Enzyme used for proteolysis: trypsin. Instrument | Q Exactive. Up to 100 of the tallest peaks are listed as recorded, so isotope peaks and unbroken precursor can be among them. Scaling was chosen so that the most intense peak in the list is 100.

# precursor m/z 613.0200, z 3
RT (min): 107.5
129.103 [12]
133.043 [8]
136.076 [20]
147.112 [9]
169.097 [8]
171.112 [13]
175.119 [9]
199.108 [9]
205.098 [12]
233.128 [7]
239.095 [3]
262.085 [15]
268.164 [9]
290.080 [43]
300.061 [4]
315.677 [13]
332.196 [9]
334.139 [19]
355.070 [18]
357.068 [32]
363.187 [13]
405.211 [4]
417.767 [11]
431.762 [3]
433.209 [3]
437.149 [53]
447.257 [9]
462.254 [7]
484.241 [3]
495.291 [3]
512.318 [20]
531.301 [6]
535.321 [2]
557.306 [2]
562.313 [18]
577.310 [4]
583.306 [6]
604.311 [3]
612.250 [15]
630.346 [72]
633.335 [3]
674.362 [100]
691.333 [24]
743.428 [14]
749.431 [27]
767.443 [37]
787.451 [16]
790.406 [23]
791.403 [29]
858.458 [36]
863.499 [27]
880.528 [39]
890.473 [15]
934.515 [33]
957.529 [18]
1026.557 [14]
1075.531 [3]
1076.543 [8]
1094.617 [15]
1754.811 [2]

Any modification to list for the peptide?
No modifications to list.

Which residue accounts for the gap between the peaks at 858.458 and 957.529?
Gap 99.071: valine (V), residue mass 99.068.

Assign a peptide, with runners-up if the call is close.
KGVNLPGTIVDLPAVSEK [near certain, 99%]

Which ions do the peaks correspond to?
| m/z | ion |
|---|---|
| 129.10 | y1-H2O |
| 147.11 | y1 |
| 169.10 | b2-NH3 |
| 268.16 | b3-NH3 |
| 315.68 | y6^2 |
| 363.19 | y3 |
| 431.76 | b9-H2O^2 |
| 462.25 | y4 |
| 484.24 | int(PAVSE) |
| 495.29 | b5-NH3 |
| 512.32 | b5 |
| 583.31 | int(PGTIVD) |
| 630.35 | y6 |
| 743.43 | y7 |
| 749.43 | b8-H2O |
| 767.44 | b8 |
| 858.46 | y8 |
| 863.50 | b9-NH3 |
| 880.53 | b9 |
| 957.53 | y9 |
| 1094.62 | b11 |
Probably co-isolated: FGEVVC[Carbamidomethyl]AWVR (2+, m/z 611.80): y1 175.12, b2 205.10, b3 334.14, b4 433.21, y4 531.30, y5 691.33, y6 790.41, y9 1075.53